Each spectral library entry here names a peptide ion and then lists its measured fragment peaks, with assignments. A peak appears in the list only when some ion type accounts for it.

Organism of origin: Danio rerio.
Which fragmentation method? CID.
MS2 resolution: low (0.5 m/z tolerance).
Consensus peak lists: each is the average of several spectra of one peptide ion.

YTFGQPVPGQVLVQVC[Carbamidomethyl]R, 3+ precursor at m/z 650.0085
334.8 = 360 (y2+), 387.6 = 217 (y6++), 434.0 = 466 (y3+), 435.0 = 142 (y3+ iso1), 562.0 = 506 (y4+),
578.0 = 1000 (y10++), 588.0 = 386 (b11++), 597.2 = 245 (b5+), 661.2 = 620 (y5+), 662.2 = 292 (y5+ iso1),
676.2 = 363 (y12++), 693.6 = 497 (b13++), 757.6 = 174 (b14++), 774.2 = 392 (y6+), 793.2 = 734 (b7+),
794.2 = 330 (b7+ iso1), 807.8 = 583 (b15++), 887.2 = 261 (b16++)
Est. probability: 0.99

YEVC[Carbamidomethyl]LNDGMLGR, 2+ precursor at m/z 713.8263
265.0 = 251 (a2+), 293.0 = 483 (b2+), 345.2 = 586 (y3+), 533.4 = 665 (y5+), 567.8 = 450 (y10++),
648.2 = 339 (y6+), 704.8 = 279 (p-H2O++), 762.4 = 1000 (y7+), 763.4 = 552 (y7+ iso1), 875.4 = 475 (y8+),
894.4 = 397 (b7+), 1035.6 = 598 (y9+), 1134.6 = 815 (y10+), 1135.6 = 449 (y10+ iso1)
Est. probability: 0.99

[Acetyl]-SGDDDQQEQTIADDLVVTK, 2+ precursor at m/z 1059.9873
347.2 = 208 (y3+), 446.4 = 125 (y4+), 559.4 = 109 (y5+), 789.6 = 207 (y7+), 860.6 = 1000 (y8+),
861.4 = 437 (y8+ iso1), 917.4 = 194 (b8+), 986.6 = 123 (y18-H2O++), 995.4 = 270 (y18++), 1045.4 = 115 (b9+),
1051.0 = 651 (p-H2O++), 1074.8 = 231 (y10+), 1075.8 = 155 (y10+ iso1), 1241.6 = 599 (b11-H2O+), 1242.6 = 368 (b11-H2O+ iso1),
1259.6 = 139 (b11+), 1260.6 = 116 (b11+ iso1), 1331.6 = 122 (y12+), 1673.8 = 120 (b15+), 1772.8 = 479 (b16+),
1773.8 = 275 (b16+ iso1), 1871.8 = 172 (b17+), 1873.0 = 246 (b17+ iso1)
Est. probability: 0.99

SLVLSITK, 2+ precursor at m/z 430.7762
173.0 = 267 (a2+), 200.8 = 222 (b2+), 300.0 = 122 (b3+), 330.6 = 29 (y6++), 413.2 = 56 (b4+),
414.2 = 14 (b4+ iso1), 421.8 = 34 (p-H2O++), 448.2 = 116 (y4+), 449.2 = 23 (y4+ iso1), 561.4 = 385 (y5+),
562.4 = 112 (y5+ iso1), 660.4 = 1000 (y6+), 661.4 = 365 (y6+ iso1)
Est. probability: 0.99